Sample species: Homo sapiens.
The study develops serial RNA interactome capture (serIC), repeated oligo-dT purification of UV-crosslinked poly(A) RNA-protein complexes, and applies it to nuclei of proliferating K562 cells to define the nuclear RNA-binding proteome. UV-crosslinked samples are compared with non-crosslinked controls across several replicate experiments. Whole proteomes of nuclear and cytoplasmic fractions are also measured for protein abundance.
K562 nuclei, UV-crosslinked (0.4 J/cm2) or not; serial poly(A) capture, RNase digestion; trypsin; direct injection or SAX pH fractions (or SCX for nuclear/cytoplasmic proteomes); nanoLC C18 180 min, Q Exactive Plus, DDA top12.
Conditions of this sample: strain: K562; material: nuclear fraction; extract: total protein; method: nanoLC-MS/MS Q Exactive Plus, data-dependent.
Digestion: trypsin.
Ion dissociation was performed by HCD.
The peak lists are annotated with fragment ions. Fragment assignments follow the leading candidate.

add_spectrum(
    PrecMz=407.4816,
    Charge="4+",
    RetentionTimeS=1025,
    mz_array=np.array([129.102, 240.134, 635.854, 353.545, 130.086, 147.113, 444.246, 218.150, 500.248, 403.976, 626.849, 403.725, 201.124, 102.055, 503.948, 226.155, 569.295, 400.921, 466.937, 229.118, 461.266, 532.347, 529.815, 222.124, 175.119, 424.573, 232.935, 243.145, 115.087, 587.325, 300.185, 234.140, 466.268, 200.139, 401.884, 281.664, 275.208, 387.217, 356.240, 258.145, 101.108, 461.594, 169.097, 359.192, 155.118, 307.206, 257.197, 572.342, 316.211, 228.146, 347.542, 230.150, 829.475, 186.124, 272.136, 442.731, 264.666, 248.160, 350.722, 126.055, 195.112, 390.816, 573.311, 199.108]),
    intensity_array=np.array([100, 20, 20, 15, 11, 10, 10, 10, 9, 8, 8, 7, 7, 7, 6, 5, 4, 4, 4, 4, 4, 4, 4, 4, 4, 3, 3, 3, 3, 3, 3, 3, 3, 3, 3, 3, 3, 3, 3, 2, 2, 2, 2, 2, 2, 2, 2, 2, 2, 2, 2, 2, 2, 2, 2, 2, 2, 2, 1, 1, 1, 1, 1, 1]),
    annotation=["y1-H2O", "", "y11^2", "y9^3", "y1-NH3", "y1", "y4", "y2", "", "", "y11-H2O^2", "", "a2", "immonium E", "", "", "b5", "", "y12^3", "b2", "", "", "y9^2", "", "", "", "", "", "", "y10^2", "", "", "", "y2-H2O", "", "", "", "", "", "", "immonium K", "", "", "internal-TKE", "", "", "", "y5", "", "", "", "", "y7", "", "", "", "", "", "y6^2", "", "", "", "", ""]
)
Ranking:
1) VEKPDTKEKKPEAK 99%
Modifications: none
Elemental formula: C71H123N19O24
Cleavages seen: 10 of 13
Source protein: Large ribosomal subunit protein eL6 (RPL6, Q02878)
Protein's organism: Homo sapiens
Measured neutral mass: 1625.897 Da
Stretches of unproven order: V1-E2, T6-K7, P11-E12